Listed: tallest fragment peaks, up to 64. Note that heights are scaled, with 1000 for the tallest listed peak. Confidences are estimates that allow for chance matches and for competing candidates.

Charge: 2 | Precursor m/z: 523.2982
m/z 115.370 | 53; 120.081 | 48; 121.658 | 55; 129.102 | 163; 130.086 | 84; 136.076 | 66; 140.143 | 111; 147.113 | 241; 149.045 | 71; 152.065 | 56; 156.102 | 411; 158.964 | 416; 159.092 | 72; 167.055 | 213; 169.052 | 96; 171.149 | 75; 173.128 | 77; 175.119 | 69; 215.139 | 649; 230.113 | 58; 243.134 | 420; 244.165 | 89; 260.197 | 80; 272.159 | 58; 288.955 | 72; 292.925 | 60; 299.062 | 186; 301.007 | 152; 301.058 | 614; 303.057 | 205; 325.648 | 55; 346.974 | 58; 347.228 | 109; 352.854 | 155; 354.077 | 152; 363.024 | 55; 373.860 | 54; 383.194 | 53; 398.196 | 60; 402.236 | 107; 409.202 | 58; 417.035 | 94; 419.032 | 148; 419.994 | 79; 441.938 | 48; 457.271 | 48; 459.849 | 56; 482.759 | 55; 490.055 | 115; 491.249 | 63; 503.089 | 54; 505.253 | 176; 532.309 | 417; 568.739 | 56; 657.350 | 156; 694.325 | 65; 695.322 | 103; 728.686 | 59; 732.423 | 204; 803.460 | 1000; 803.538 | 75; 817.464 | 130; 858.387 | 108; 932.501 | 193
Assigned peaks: y1 147.113, y2 260.197, y3 347.228, y5 532.309, y6 732.423, y7 803.460, y7^2 402.236, y8 932.501, b2 243.134, y1-18 129.102, y1-17 130.086, a2 215.139
Best hit: LEAK[+72.0211]GQSLK [highly likely]
Modified residues: lactylation on K4 | Calculated monoisotopic mass: 1044.5815 Da | Error: +0.3 ppm

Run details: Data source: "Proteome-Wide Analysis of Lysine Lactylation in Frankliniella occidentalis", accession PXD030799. Sample origin: Frankliniella sp. BIOUG14947-G11. Survey of lysine lactylation across the proteome of the western flower thrips, a vector of plant viruses. Whole thrips proteins were digested and lactylated peptides were enriched with an anti-lactyllysine antibody; there are no experimental groups. Protease used: trypsin. Fragmentation by HCD; spectra measured on Q Exactive HF.